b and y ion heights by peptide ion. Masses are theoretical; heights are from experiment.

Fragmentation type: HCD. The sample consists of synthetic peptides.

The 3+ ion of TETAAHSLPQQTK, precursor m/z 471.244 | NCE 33
147.113 | 17% y1; 231.098 | 47% b2; 248.160 | 25% y2; 301.169 | 16% y5(2+)
306.143 | 2% b6(2+); 332.145 | 2% b3; 349.659 | 4% b7(2+); 376.219 | 12% y3
469.756 | 39% y8(2+); 504.278 | 6% y4; 505.275 | 16% y9(2+); 540.793 | 12% y10(2+)
591.317 | 56% y11(2+); 601.330 | 100% y5; 611.278 | 1% b6; 655.839 | 10% y12(2+)
698.310 | 4% b7; 714.414 | 17% y6; 801.446 | 44% y7; 811.394 | 3% b8
938.505 | 11% y8; 1009.543 | 5% y9; 1036.506 | 2% b10

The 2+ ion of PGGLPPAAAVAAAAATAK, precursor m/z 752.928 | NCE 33
147.113 | 15% y1; 155.081 | 18% b2; 212.103 | 35% b3; 218.150 | 7% y2
319.198 | 3% y3; 325.187 | 23% b4; 422.240 | 9% b5; 542.311 | 8% y13(2+)
590.330 | 4% b7; 590.838 | 100% y14(2+); 603.346 | 4% y7; 661.367 | 4% b8
674.383 | 11% y8; 773.452 | 5% y9; 831.472 | 3% b10; 844.489 | 11% y10
915.526 | 8% y11; 986.563 | 7% y12; 1083.616 | 14% y13; 1180.668 | 32% y14

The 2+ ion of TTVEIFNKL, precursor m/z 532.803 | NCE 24
132.102 | 8% y1; 203.103 | 57% b2; 260.197 | 8% y2; 302.171 | 6% b3
374.240 | 12% y3; 431.214 | 22% b4; 431.755 | 25% y7(2+); 467.256 | 12% b8(2+)
482.279 | 5% y8(2+); 521.308 | 33% y4; 544.298 | 15% b5; 634.392 | 35% y5
691.366 | 4% b6; 763.435 | 68% y6; 805.409 | 5% b7; 862.503 | 100% y7
933.504 | 7% b8; 963.551 | 5% y8

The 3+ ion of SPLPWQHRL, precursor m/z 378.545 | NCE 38
132.102 | 4% y1; 185.092 | 17% b2; 213.135 | 3% y3(2+); 288.203 | 18% y2
298.176 | 2% b3; 370.204 | 7% y5(2+); 418.730 | 24% y6(2+); 425.262 | 51% y3
553.320 | 87% y4; 739.400 | 100% y5; 836.453 | 30% y6

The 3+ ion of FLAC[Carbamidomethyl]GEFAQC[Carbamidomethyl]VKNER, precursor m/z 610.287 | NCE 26
175.119 | 2% y1; 261.160 | 23% b2; 332.197 | 6% b3; 418.204 | 3% y3
502.751 | 1% y8(2+); 546.299 | 1% y4; 576.285 | 10% y9(2+); 640.806 | 3% y10(2+)
645.368 | 1% y5; 669.317 | 28% y11(2+); 749.332 | 32% y12(2+); 784.851 | 100% y13(2+)
805.398 | 4% y6; 841.393 | 9% y14(2+); 933.457 | 4% y7; 1004.494 | 2% y8
1024.456 | 1% b9; 1151.563 | 2% y9

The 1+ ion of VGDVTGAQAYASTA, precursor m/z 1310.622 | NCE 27
272.124 | 11% b3; 371.193 | 8% b4; 472.240 | 11% b5; 512.235 | 9% y5
529.262 | 10% b6; 583.272 | 9% y6; 600.299 | 38% b7; 711.331 | 32% y7
728.357 | 59% b8; 782.368 | 17% y8; 799.394 | 100% b9; 940.437 | 9% y10
962.458 | 61% b10; 1033.495 | 59% b11; 1120.527 | 15% b12; 1221.575 | 10% b13